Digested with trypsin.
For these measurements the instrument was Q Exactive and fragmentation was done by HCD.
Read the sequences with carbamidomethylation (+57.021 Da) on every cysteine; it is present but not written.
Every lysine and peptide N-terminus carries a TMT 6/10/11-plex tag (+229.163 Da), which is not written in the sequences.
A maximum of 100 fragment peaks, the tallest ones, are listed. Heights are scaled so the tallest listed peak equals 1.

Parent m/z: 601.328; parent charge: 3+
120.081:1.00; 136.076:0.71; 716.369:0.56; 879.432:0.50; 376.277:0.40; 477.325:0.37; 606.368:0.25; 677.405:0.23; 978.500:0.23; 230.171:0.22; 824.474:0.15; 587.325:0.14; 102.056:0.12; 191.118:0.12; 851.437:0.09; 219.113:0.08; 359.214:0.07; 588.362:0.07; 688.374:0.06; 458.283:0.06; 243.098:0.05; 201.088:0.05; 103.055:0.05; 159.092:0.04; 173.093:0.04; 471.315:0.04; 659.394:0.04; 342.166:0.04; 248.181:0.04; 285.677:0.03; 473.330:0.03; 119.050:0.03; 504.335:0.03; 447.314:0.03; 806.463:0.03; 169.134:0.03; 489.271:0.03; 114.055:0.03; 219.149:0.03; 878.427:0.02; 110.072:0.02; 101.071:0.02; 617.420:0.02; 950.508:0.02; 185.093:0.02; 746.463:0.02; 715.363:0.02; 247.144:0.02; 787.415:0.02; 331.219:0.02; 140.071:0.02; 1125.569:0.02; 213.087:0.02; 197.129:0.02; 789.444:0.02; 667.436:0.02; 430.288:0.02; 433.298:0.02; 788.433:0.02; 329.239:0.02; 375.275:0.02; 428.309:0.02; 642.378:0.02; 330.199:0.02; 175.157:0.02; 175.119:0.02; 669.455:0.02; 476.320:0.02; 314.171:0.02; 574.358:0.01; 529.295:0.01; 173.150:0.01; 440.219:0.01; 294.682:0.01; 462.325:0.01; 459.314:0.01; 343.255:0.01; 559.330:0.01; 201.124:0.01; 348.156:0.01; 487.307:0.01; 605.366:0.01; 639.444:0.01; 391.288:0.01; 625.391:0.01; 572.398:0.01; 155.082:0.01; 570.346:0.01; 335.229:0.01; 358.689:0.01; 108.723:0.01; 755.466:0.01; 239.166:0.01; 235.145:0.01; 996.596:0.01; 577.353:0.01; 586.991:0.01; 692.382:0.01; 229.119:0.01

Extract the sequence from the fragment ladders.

The precursor, m/z 601.328 with charge state 3+, has neutral mass 1800.962 Da.

y series, C-terminal residue first, counted from water plus a proton (19.018):
y1 376.277: +357.259 = K(+229.16)
y2 477.325: +101.048 = T
y3 606.368: +129.043 = E
y4 677.405: +71.037 = A
y5 824.474: +147.069 = F
MH+ exceeds the last y ion by 977.50, corresponding to a gap, left open

Stepping through the b ions from the N-terminus, beginning from a proton (1.007):
b1 359.214: +358.207 = E with the terminal +229.16
b2 458.283: +99.069 = V
b3 587.325: +129.042 = E
b4 716.369: +129.044 = E
b5 879.432: +163.063 = Y
b6 978.500: +99.068 = V
b7 1125.569: +147.069 = F

It matches EVEEYVFAETK, which is 1800.955 Da by calculation.

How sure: 0.99
Fragment ions:
- 376.277: y1
- 477.325: y2
- 239.166: y2^2
- 606.368: y3
- 677.405: y4
- 824.474: y5
- 359.214: b1
- 458.283: b2
- 587.325: b3
- 716.369: b4
- 879.432: b5
- 978.500: b6
- 1125.569: b7
- 459.314: y2-H2O
- 588.362: y3-H2O
- 294.682: y3-H2O^2
- 659.394: y4-H2O
- 330.199: y4-H2O^2
- 806.463: y5-H2O
- 331.219: a1
- 430.288: a2
- 559.330: a3
- 688.374: a4
- 851.437: a5
- 950.508: a6
- 173.093: int. AE-CO
- 191.118: int. FA-CO
- 201.088: int. AE
- 201.124: int. VE-CO
- 219.113: int. FA
- 219.149: int. VF-CO
- 229.119: int. VE
- 247.144: int. VF
- 348.156: int. FAE
- 102.056: Imm-E
- 120.081: Imm-F
- 136.076: Imm-Y
- 230.171: cleaved tag